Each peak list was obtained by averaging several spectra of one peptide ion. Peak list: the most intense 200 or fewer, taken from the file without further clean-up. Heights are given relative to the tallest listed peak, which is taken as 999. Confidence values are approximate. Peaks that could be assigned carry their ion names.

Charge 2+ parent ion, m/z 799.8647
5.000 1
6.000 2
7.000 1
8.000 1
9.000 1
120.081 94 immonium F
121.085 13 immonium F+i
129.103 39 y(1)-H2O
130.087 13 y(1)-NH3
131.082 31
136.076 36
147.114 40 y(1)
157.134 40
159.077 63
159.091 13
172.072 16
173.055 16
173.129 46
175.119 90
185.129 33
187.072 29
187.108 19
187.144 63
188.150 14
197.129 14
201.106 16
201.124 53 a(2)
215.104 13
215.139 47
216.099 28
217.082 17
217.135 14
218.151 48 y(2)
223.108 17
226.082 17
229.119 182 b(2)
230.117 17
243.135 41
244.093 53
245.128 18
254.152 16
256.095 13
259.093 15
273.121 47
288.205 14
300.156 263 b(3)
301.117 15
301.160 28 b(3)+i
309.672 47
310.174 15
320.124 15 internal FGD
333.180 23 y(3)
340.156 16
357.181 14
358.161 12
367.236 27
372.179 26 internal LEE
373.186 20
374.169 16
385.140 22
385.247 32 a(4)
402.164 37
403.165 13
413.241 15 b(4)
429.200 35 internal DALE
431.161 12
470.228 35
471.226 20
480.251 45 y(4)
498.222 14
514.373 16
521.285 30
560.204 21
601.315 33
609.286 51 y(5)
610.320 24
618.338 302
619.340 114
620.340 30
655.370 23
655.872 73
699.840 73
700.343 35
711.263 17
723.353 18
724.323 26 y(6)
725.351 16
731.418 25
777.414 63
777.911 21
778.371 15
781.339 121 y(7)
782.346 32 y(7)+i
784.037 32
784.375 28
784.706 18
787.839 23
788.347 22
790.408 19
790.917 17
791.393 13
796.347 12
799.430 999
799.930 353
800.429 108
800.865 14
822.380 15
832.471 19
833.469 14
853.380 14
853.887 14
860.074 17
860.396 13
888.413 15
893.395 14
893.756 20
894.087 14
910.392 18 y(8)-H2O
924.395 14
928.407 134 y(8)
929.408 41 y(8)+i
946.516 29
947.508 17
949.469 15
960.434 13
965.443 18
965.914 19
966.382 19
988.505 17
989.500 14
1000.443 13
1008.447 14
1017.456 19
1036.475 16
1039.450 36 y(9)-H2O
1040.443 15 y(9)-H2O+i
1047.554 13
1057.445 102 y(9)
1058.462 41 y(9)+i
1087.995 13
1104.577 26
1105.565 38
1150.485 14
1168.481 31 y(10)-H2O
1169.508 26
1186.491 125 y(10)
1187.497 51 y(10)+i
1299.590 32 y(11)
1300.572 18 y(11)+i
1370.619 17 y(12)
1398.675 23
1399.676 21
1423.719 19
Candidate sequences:
1) LDALEEFGDEFDAK: 99%
Elemental formula: C71H103N15O27; Calculated monoisotopic mass: 1597.7148 Da; Intensity explained: 29%; From protein: DNA-directed RNA polymerase subunit beta' (rpoC, P0A8T7); Residues: 166-179

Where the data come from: organism=Escherichia coli. For these spectra the fragmentation method was HCD.